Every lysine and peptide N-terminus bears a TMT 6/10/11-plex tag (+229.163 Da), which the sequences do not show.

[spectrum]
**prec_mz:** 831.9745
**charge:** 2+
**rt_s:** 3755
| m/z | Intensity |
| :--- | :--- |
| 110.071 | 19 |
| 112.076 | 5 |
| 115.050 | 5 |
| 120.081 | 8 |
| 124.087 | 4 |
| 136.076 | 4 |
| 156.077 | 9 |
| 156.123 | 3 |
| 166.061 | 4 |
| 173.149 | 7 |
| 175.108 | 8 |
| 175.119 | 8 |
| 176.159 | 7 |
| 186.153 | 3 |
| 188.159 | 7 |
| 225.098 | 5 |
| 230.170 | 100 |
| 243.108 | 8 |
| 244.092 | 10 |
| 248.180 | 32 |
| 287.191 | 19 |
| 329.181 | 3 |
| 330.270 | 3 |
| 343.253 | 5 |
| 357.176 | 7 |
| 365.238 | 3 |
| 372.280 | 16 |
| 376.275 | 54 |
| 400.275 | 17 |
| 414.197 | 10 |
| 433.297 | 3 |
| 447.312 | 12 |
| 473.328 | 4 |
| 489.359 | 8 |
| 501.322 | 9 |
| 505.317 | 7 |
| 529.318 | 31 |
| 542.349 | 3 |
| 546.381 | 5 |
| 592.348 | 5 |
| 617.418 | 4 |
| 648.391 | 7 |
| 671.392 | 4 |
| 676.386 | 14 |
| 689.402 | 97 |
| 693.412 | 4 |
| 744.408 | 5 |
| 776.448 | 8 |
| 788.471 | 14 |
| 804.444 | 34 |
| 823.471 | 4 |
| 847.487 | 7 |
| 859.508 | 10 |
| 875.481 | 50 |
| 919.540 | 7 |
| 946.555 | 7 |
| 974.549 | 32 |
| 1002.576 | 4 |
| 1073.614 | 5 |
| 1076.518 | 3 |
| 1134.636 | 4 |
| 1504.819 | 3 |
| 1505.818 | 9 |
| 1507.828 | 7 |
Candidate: GIEFQAVPSEK
ID confidence: near certain
Modified residues: only the fixed ones; Precursor mass error: -3.0 ppm; Bonds covered: 10 of 10; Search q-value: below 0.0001; Species: Equus caballus; Neutral mass: 1661.934 Da; Order not fixed by the main ion series: none
Peak assignments: {"immonium F": 120.081, "cleaved tag": 230.170, "b1": 287.191, "a2": 372.280, "y1": 376.275, "b2": 400.275, "a3": 501.322, "y2": 505.317, "b3": 529.318, "y3": 592.348, "a4": 648.391, "y4-H2O": 671.392, "b4": 676.386, "y4": 689.402, "a5": 776.448, "y5": 788.471, "b5": 804.444, "a6": 847.487, "y6": 859.508, "b6": 875.481, "a7": 946.555, "b7": 974.549, "y8": 1134.636}

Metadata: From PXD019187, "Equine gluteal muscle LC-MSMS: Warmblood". Sample species: Equus caballus. Conditions of this sample: strain: Warmblood; material: gluteus medius muscle; mixed groups: myofibrillar myopathy and control horses in one TMT10 set; extract: RIPA buffer protein extract, tryptic peptides. Proteins were cut into peptides with trypsin. Instrument | Q Exactive HF.